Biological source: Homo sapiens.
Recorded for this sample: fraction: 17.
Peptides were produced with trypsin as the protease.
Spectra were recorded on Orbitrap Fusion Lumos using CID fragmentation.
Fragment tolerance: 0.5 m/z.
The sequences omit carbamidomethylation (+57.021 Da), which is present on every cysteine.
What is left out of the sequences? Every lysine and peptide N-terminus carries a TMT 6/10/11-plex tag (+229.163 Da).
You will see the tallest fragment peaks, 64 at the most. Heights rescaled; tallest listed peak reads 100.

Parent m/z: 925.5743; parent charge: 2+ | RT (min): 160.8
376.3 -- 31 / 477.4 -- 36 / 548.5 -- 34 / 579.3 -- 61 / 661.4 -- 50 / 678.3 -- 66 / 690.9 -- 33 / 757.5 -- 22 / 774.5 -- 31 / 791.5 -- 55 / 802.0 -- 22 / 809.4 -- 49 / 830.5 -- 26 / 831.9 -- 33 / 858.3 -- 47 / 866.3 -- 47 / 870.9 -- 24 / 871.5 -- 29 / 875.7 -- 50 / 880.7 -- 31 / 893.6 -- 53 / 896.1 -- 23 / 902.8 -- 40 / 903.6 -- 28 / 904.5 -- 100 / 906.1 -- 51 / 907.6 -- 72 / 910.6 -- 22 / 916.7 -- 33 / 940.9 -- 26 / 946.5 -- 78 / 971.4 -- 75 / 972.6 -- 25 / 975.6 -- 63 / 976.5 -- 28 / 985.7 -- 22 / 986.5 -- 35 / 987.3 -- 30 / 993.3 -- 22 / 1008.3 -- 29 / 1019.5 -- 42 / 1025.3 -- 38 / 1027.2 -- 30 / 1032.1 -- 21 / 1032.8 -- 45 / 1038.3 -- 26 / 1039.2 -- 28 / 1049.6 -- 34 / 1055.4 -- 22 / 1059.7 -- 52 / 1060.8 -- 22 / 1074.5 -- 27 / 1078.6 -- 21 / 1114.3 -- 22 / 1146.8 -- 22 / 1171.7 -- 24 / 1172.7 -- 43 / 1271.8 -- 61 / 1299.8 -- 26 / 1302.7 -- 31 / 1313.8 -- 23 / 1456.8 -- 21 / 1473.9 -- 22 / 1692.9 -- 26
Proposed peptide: FSDVILATILATK
Assignment confidence: high
Intensity explained: 43% | Protein: GATOR1 complex protein NPRL3 (NPRL3, Q12980) | Protein positions: 64-76 | Neutral mass: 1849.134 Da
Ion assignments:
376.3 -- 31 <y1> / 477.4 -- 36 <y2> / 548.5 -- 34 <y3> / 579.3 -- 61 <b3> / 661.4 -- 50 <y4> / 678.3 -- 66 <b4> / 690.9 -- 33 <unknown> / 757.5 -- 22 <y5-NH3> / 774.5 -- 31 <y5> / 791.5 -- 55 <b5> / 802.0 -- 22 <unknown> / 809.4 -- 49 <unknown> / 830.5 -- 26 <unknown> / 831.9 -- 33 <unknown> / 858.3 -- 47 <unknown> / 866.3 -- 47 <unknown> / 870.9 -- 24 <unknown> / 871.5 -- 29 <unknown> / 875.7 -- 50 <y6> / 880.7 -- 31 <unknown> / 893.6 -- 53 <unknown> / 896.1 -- 23 <unknown> / 902.8 -- 40 <unknown> / 903.6 -- 28 <unknown> / 904.5 -- 100 <b6> / 906.1 -- 51 <unknown> / 907.6 -- 72 <unknown> / 910.6 -- 22 <unknown> / 916.7 -- 33 <precursor-H2O²⁺> / 940.9 -- 26 <unknown> / 946.5 -- 78 <y7> / 971.4 -- 75 <unknown> / 972.6 -- 25 <unknown> / 975.6 -- 63 <b7> / 976.5 -- 28 <b7 iso1> / 985.7 -- 22 <unknown> / 986.5 -- 35 <unknown> / 987.3 -- 30 <unknown> / 993.3 -- 22 <unknown> / 1008.3 -- 29 <unknown> / 1019.5 -- 42 <unknown> / 1025.3 -- 38 <unknown> / 1027.2 -- 30 <unknown> / 1032.1 -- 21 <unknown> / 1032.8 -- 45 <unknown> / 1038.3 -- 26 <unknown> / 1039.2 -- 28 <unknown> / 1049.6 -- 34 <unknown> / 1055.4 -- 22 <unknown> / 1059.7 -- 52 <y8> / 1060.8 -- 22 <y8 iso1> / 1074.5 -- 27 <unknown> / 1078.6 -- 21 <unknown> / 1114.3 -- 22 <unknown> / 1146.8 -- 22 <unknown> / 1171.7 -- 24 <b9-H2O> / 1172.7 -- 43 <y9> / 1271.8 -- 61 <y10> / 1299.8 -- 26 <unknown> / 1302.7 -- 31 <b10> / 1313.8 -- 23 <unknown> / 1456.8 -- 21 <b12-H2O or y12-NH3> / 1473.9 -- 22 <y12> / 1692.9 -- 26 <unknown>